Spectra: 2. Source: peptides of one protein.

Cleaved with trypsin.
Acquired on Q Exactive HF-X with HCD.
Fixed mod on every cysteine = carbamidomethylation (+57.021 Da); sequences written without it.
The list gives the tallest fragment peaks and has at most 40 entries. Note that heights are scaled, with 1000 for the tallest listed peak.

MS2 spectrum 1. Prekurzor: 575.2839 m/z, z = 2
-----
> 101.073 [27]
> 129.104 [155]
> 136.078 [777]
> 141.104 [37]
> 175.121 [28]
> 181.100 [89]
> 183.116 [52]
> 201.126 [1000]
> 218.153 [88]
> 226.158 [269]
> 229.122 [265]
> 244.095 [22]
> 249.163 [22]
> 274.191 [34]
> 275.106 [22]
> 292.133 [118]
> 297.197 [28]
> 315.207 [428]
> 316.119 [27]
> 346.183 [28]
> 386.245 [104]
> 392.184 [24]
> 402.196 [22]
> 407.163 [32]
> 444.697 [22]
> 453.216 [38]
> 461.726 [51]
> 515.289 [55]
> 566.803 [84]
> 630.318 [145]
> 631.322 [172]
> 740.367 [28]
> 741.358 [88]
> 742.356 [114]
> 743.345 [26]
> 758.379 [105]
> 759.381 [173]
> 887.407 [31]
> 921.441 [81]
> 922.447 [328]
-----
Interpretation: DLYQDEAPKA (confidence 0.99)
Ion assignments: imm. Q (101.07), imm. Y (136.08), a2 (201.13), y2 (218.15), internal PK (226.16), b2 (229.12), internal QD (244.10), internal YQ (292.13), y3-H2O (297.20), y3 (315.21), internal DEA (316.12), y4 (386.25), b3 (392.18), internal YQD (407.16), y5 (515.29), y6 (630.32), y7-H2O (740.37), y7-NH3 (741.36), y7 (758.38), y8 (921.44)

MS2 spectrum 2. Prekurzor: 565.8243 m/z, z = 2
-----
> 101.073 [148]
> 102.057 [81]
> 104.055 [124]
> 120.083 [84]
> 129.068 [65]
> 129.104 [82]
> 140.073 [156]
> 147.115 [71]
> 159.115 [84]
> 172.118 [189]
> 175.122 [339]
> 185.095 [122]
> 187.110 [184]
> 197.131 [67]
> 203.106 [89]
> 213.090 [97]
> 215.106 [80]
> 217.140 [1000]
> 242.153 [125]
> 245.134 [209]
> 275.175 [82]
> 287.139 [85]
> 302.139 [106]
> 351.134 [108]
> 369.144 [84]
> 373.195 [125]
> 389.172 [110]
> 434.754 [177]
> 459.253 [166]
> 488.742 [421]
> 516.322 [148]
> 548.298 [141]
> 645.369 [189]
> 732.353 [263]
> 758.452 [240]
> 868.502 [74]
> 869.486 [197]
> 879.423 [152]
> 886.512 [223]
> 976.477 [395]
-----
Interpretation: MIQLELQQK (confidence 0.99)
Ion assignments: imm. Q (101.07), imm. E (102.06), imm. M (104.06), y1-H2O (129.10), y1 (147.12), a2 (217.14), internal IQ (242.15), b2 (245.13), y2 (275.18), b3 (373.20), y7-H2O 2+ (434.75), y4 (516.32), y5 (645.37), y6 (758.45), y7-H2O (868.50), y7-NH3 (869.49), y7 (886.51)

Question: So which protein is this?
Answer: UPF0342 protein BTBSAS_90085 (yheA, A0A1D2L2L8, Brochothrix thermosphacta).

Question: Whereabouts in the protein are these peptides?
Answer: MIQLELQQK (47-55), DLYQDEAPKA (110-119).

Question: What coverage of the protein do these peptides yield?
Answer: Of the 119 residues in the protein, the peptides cover 19, or 16%.